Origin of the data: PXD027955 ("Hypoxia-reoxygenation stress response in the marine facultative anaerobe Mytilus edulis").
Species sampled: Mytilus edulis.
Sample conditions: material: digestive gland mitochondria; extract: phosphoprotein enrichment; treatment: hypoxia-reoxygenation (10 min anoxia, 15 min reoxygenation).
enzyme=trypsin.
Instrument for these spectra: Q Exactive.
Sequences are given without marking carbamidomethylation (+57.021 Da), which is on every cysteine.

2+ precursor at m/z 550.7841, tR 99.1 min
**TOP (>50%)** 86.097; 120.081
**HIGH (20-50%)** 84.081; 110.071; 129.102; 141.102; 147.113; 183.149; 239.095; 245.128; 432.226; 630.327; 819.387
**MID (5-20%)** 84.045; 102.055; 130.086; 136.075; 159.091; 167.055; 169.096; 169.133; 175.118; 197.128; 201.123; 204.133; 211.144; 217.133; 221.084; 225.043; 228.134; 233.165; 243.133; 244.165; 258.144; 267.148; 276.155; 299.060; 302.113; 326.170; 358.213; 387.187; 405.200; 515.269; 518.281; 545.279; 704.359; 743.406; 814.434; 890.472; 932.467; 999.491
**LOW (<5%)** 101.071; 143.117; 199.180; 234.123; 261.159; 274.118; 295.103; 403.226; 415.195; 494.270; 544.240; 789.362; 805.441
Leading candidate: APIDWLEEK [secure, 99%]
Modifications: none | Chemical formula: C51H77N11O16 | Monoisotopic mass: 1099.5550 Da | Error: -1.2 ppm | Share of listed intensity explained: 42% | Neutral mass: 1099.554 Da
Marked peaks:
ion	m/z
immonium E-H2O	84.045
immonium K-NH3	84.081
immonium L/I	86.097
immonium E	102.055
y1-H2O	129.102
y1-NH3	130.086
a2	141.102
y1	147.113
immonium W	159.091
b2	169.096
y2-H2O	258.144
y2	276.155
internal PID	326.170
y3-H2O	387.187
y3	405.200
internal IDW	415.195
y8++	515.269
y4	518.281
internal DWLE	544.240
y5	704.359
y6	819.387
y7	932.467